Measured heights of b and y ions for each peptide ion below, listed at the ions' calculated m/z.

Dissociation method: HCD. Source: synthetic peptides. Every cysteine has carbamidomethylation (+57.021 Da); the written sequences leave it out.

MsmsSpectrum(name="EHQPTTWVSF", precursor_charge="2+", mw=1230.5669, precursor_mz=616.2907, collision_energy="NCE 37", mass=[166.086,253.118,267.109,395.167,694.315,880.395], abundance=[1000,502,267,493,90,97], ion=["y1","y2","b2","b3","b6","b7"])

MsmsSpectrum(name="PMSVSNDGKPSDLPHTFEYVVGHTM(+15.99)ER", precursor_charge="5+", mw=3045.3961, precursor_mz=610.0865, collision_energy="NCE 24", mass=[175.119,229.101,316.133,345.155,373.666,415.201,423.200,458.713,502.233,521.580,541.252,552.245,554.266,555.263,573.603,608.269,611.298,618.788,647.300,692.322,711.002,731.303,742.846,746.325,811.375,859.901,878.075], abundance=[108,425,110,82,105,101,79,49,43,178,187,97,38,139,143,558,1000,65,121,198,902,185,175,133,80,110,71], ion=["y1","b2","b3","y5^2","y6^2","b4","y7^2","b9^2","b5","b15^3","y13^3","y4","y9^2","b16^3","y14^3","b12^2","y15^3","y10^2","b18^3","y11^2","y18^3","b7","y12^2","y6","y13^2","y14^2","y23^3"])

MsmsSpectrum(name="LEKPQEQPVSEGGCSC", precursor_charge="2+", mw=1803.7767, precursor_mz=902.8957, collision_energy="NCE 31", mass=[179.048,243.134,266.081,426.111,483.133,540.154,725.383,756.229,853.441,952.350,1049.563,1136.595,1434.562], abundance=[461,116,1000,231,108,241,175,247,423,476,258,104,96], ion=["y1","b2","y2","y3","y4","y5","b6","y7","b7","y9","b9","b10","y13"])

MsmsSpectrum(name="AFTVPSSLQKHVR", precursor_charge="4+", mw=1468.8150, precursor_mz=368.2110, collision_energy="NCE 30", mass=[175.119,206.127,219.113,274.187,320.160,334.204,351.205,390.746,411.246,434.262,477.778,526.304,539.341,575.838,667.400,780.484,867.516,954.548,1051.601], abundance=[224,77,203,194,142,47,406,114,447,345,653,1000,431,45,441,135,202,305,45], ion=["y1","y3^2","b2","y2","b3","y5^2","y9^3","y6^2","y3","y7^2","y8^2","y9^2","y4","y10^2","y5","y6","y7","y8","y9"])

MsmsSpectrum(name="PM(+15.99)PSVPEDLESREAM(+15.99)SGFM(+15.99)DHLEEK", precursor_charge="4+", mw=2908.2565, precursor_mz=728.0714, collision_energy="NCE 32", mass=[147.113,245.095,276.155,405.198,429.180,459.205,518.282,528.249,532.740,604.766,655.341,680.972,719.314,770.368,794.679,827.702,869.371,889.063,894.893,899.890,917.403,923.403,964.412,1020.954,1064.472,1078.467,1111.498,1142.989,1191.515,1196.498,1208.525,1253.040,1284.565], abundance=[62,1000,104,56,22,47,72,141,29,20,152,34,60,62,226,48,53,90,17,39,59,17,47,33,31,77,50,40,463,21,36,36,31], ion=["y1","b2","y2","y3","b4","y7^2","y4","b5","y8^2","y10^2","y5","y17^3","y18^3","y6","y20^3","y21^3","b8","y23^3","b16^2","y15^2","y7","b17^2","y16^2","y17^2","y8","y18^2","b10","y19^2","y20^2","b21^2","y10","b22^2","y22^2"])

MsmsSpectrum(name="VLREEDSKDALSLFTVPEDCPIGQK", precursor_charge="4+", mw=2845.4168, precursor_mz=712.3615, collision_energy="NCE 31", mass=[147.113,213.160,271.668,275.171,332.193,351.684,369.261,445.277,448.565,498.303,522.245,536.767,542.330,568.965,571.779,572.286,627.346,628.828,672.344,673.347,677.353,702.358,702.360,728.886,742.373,802.420,817.387,829.405,852.944,902.478,946.430,957.500,1043.483,1072.527,1142.551,1143.564,1243.599,1256.648,1343.680], abundance=[40,14,11,8,80,4,23,8,8,7,1000,28,125,68,39,54,32,77,143,38,6,102,102,263,99,67,119,38,76,24,76,15,612,20,14,23,9,23,5], ion=["y1","b2","y5^2","y2","y3","y6^2","b3","y4","b12^3","b4","y9^2","b9^2","y5","b15^3","y10^2","b10^2","b5","b11^2","b12^2","y18^3","b18^3","y19^3","y6","b13^2","b6","b14^2","y7","b7","b15^2","b16^2","y8","b8","y9","b9","y10","b10","y11","b11","b12"])

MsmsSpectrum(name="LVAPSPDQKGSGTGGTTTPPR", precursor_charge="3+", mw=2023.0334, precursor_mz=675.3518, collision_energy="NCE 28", mass=[175.119,213.160,272.172,284.197,369.224,468.282,470.272,571.320,608.818,672.367,672.847,727.368,729.389,730.360,778.887,786.410,822.403,870.929,887.458,906.448,944.480,955.982,1088.533,1216.628], abundance=[7,514,6,195,113,11,49,60,17,28,70,62,43,38,498,68,234,1000,15,635,26,28,57,12], ion=["y1","b2","y2","b3","y3","b5","y4","y5","y13^2","y6","y14^2","b16^2","y7","y15^2","y16^2","y8","y17^2","y18^2","y9","y19^2","y10","y20^2","y12","y13"])

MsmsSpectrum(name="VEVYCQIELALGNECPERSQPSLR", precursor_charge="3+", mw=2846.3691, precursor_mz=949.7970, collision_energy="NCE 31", mass=[175.119,229.118,328.187,472.288,491.250,535.291,615.306,651.281,679.828,736.849,765.360,779.339,821.902,843.480,857.420,892.423,913.963,978.484,1021.466,1035.026,1099.055,1134.550,1179.070,1260.602,1310.136,1374.658], abundance=[102,1000,389,66,62,35,220,28,36,60,454,58,379,36,547,48,475,981,33,584,494,30,724,653,228,51], ion=["y1","b2","b3","y4","b4","y9^2","y10^2","b5","y11^2","y12^2","y13^2","b6","y14^2","y7","y15^2","b7","y16^2","y17^2","b8","y18^2","y19^2","b9","y20^2","y21^2","y22^2","y23^2"])

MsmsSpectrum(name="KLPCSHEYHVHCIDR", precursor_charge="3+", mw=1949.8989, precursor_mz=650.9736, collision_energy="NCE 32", mass=[175.119,242.186,350.663,550.259,563.261,683.309,700.320,726.826,799.388,806.841,855.367,936.447,1099.510,1228.553], abundance=[226,92,102,75,158,117,269,143,89,145,1000,82,82,78], ion=["y1","b2","y5^2","y8^2","y4","y10^2","y5","y11^2","y6","y12^2","y13^2","y7","y8","y9"])

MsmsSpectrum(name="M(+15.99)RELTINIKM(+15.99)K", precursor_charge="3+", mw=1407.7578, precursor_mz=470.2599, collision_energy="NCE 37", mass=[147.113,217.097,268.167,273.639,294.148,304.144,324.163,325.189,381.731,422.243,433.186,437.726,494.268,535.327,546.270,647.318,649.370,760.402,762.454,863.502,874.445,987.529], abundance=[98,84,50,25,602,65,143,57,20,494,474,7,6,256,693,1000,278,123,46,13,119,13], ion=["y1","b3^2","y4^2","b4^2","y2","b2","b5^2","y5^2","y6^2","y3","b3","b7^2","b8^2","y4","b4","b5","y5","b6","y6","y7","b7","b8"])